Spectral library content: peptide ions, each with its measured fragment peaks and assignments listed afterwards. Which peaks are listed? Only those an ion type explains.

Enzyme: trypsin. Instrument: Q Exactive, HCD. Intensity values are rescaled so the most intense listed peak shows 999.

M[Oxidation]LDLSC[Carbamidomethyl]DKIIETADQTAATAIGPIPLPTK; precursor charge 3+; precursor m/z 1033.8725
Mz=233.131 rel=103 assignment=a2
Mz=244.092 rel=61 assignment=int DQ
Mz=261.126 rel=110 assignment=b2
Mz=344.182 rel=126 assignment=int IET
Mz=345.214 rel=765 assignment=y3
Mz=376.153 rel=126 assignment=b3
Mz=416.178 rel=71 assignment=int TADQ
Mz=489.234 rel=82 assignment=b4
Mz=555.351 rel=696 assignment=y5
Mz=718.349 rel=81 assignment=b12++
Mz=744.858 rel=65 assignment=b13-H2O++
Mz=745.361 rel=69 assignment=b13-NH3++
Mz=765.488 rel=447 assignment=y7
Mz=811.381 rel=93 assignment=b14++
Mz=822.509 rel=999 assignment=y8
Mz=875.403 rel=107 assignment=b15++
Mz=916.920 rel=155 assignment=b16-H2O++
Mz=917.425 rel=191 assignment=b16-NH3++
Mz=925.929 rel=189 assignment=b16++
Mz=935.593 rel=603 assignment=y9
Mz=952.442 rel=113 assignment=b17-H2O++
Mz=952.943 rel=151 assignment=b17-NH3++
Mz=961.443 rel=132 assignment=b17++
Mz=979.431 rel=75 assignment=b8
Mz=996.964 rel=64 assignment=b18++
Mz=997.474 rel=98 assignment=b18++ M+1
Mz=1006.633 rel=310 assignment=y10
Mz=1038.485 rel=124 assignment=b19-H2O++
Mz=1074.007 rel=104 assignment=b20-H2O++
Mz=1092.507 rel=132 assignment=b9
Mz=1107.679 rel=359 assignment=y11
Mz=1178.719 rel=395 assignment=y12
Mz=1205.585 rel=281 assignment=b10
Mz=1249.753 rel=295 assignment=y13
Mz=1334.631 rel=178 assignment=b11
Mz=1350.812 rel=140 assignment=y14
Mz=1435.690 rel=84 assignment=b12
Mz=1488.690 rel=67 assignment=b13-H2O
Mz=1506.707 rel=113 assignment=b13
Mz=1621.744 rel=99 assignment=b14
Probability: 0.99

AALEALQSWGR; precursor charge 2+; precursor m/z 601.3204
Mz=84.045 rel=79 assignment=imm E-H2O
Mz=86.097 rel=999 assignment=imm L/I
Mz=101.071 rel=82 assignment=imm Q
Mz=102.056 rel=69 assignment=imm E
Mz=115.087 rel=104 assignment=a2
Mz=143.082 rel=136 assignment=b2
Mz=157.133 rel=108 assignment=int AL-CO
Mz=175.119 rel=147 assignment=y1
Mz=185.128 rel=106 assignment=int AL
Mz=201.086 rel=35 assignment=int EA
Mz=215.139 rel=105 assignment=int LE-CO
Mz=232.141 rel=102 assignment=y2
Mz=243.134 rel=167 assignment=int LE
Mz=256.166 rel=172 assignment=b3
Mz=314.171 rel=114 assignment=int ALE
Mz=357.214 rel=36 assignment=a4
Mz=385.207 rel=93 assignment=b4
Mz=418.220 rel=68 assignment=y3
Mz=428.254 rel=38 assignment=a5
Mz=456.245 rel=69 assignment=b5
Mz=505.252 rel=220 assignment=y4
Mz=633.309 rel=309 assignment=y5
Mz=746.395 rel=267 assignment=y6
Mz=817.432 rel=404 assignment=y7
Mz=946.474 rel=283 assignment=y8
Mz=1059.563 rel=69 assignment=y9
Probability: 0.99

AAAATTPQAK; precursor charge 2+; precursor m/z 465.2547
Mz=70.066 rel=14 assignment=imm P
Mz=101.071 rel=11 assignment=imm Q
Mz=115.087 rel=660 assignment=a2
Mz=129.102 rel=13 assignment=y1-H2O
Mz=143.082 rel=999 assignment=b2
Mz=147.113 rel=37 assignment=y1
Mz=173.092 rel=15 assignment=int AT
Mz=185.092 rel=31 assignment=int TT-H2O
Mz=199.108 rel=12 assignment=int TP
Mz=203.103 rel=29 assignment=int TT
Mz=214.119 rel=539 assignment=b3
Mz=218.150 rel=49 assignment=y2
Mz=226.119 rel=83 assignment=int PQ
Mz=244.129 rel=27 assignment=int AAT
Mz=257.160 rel=61 assignment=a4
Mz=285.156 rel=72 assignment=b4
Mz=297.156 rel=75 assignment=int PQA
Mz=314.177 rel=45 assignment=y6-H2O++
Mz=315.165 rel=32 assignment=int AAAT
Mz=323.181 rel=12 assignment=y6++
Mz=327.166 rel=35 assignment=int TPQ
Mz=349.696 rel=74 assignment=y7-H2O++
Mz=358.699 rel=11 assignment=y7++
Mz=368.192 rel=26 assignment=b5-H2O
Mz=385.214 rel=206 assignment=y8-H2O++
Mz=420.733 rel=46 assignment=y9-H2O++
Mz=425.250 rel=16 assignment=y4-H2O
Mz=443.262 rel=526 assignment=y4
Mz=456.250 rel=11 assignment=prec-H2O++
Mz=469.241 rel=13 assignment=b6-H2O
Mz=526.298 rel=33 assignment=y5-H2O
Mz=544.310 rel=180 assignment=y5
Mz=627.346 rel=14 assignment=y6-H2O
Mz=645.356 rel=451 assignment=y6
Mz=698.381 rel=44 assignment=y7-H2O
Mz=699.374 rel=21 assignment=y7-NH3
Mz=716.393 rel=350 assignment=y7
Mz=769.421 rel=45 assignment=y8-H2O
Mz=787.431 rel=330 assignment=y8
Probability: 0.99

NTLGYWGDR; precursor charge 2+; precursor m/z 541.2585
Mz=86.097 rel=999 assignment=imm L/I
Mz=87.056 rel=109 assignment=a1
Mz=88.040 rel=98 assignment=imm D
Mz=136.076 rel=209 assignment=imm Y
Mz=143.118 rel=73 assignment=int LG-CO
Mz=158.092 rel=43 assignment=y1-NH3
Mz=159.092 rel=67 assignment=imm W
Mz=171.112 rel=45 assignment=int LG
Mz=175.119 rel=287 assignment=y1
Mz=187.144 rel=107 assignment=int TL-CO
Mz=188.103 rel=350 assignment=a2
Mz=197.129 rel=51 assignment=int TL-H2O
Mz=198.088 rel=142 assignment=b2-H2O
Mz=215.139 rel=57 assignment=int TL
Mz=216.098 rel=358 assignment=b2
Mz=311.172 rel=118 assignment=b3-H2O
Mz=329.184 rel=66 assignment=b3
Mz=347.167 rel=100 assignment=y3
Mz=533.247 rel=196 assignment=y4
Mz=696.309 rel=149 assignment=y5
Mz=753.331 rel=768 assignment=y6
Mz=866.415 rel=428 assignment=y7
Probability: 0.99